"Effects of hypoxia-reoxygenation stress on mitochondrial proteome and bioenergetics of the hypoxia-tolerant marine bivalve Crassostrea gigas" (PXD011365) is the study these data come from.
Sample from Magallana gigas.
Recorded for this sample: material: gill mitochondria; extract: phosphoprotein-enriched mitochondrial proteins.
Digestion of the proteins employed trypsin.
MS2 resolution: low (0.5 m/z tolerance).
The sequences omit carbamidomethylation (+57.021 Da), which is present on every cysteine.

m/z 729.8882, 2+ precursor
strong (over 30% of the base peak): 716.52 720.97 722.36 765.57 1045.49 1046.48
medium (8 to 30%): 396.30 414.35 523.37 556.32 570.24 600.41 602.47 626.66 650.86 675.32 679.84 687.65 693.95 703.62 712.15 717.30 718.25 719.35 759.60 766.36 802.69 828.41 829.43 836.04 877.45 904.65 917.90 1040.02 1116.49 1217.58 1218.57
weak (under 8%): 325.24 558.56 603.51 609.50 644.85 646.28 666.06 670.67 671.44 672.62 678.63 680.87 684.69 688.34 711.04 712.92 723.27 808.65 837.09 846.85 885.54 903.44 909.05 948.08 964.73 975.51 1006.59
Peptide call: LQTAPAGTYPNGIR, confident, 99%
Chemical formula: C64H103N19O20; Monoisotopic mass: 1457.7627 Da; Bond coverage: 6 of 13; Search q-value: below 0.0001; Stretches of unproven order: L1-Q2, P5-A6, G7-T8, P10-R14
Fragment annotation:
b3-H2O	325.24
b4-H2O	396.30
b4	414.35
y10²⁺	523.37
y5	556.32
y12-H2O²⁺	600.41
y12²⁺	609.50
y6	719.35
precursor-H2O²⁺	720.97
b8-H2O	722.36
y8	877.45
b9-H2O	885.54
b9	903.44
y10	1045.49
y10 iso1	1046.48
y11	1116.49
y12	1217.58
y12 iso1	1218.57